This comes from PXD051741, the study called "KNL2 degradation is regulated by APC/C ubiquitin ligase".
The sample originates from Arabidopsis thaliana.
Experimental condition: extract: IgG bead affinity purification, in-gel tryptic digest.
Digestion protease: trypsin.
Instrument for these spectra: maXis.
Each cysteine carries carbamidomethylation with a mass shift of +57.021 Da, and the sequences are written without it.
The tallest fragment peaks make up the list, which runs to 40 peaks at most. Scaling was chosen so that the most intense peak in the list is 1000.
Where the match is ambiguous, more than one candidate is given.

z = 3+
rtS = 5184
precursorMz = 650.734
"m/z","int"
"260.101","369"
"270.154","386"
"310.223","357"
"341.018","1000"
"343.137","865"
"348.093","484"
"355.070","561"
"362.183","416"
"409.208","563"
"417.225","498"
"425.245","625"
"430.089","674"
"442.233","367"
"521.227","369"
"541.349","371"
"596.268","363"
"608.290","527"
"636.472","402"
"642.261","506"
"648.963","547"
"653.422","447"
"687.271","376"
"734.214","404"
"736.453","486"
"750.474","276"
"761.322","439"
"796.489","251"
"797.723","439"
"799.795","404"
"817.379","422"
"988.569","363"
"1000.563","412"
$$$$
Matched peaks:
988.57  y9
653.42  b6
750.47  b7
ID: VLLDVLPIVLNDVTVLSK
Conf.: 60%
Not ruled out: something else [40%]
Measured neutral mass: 1949.180 Da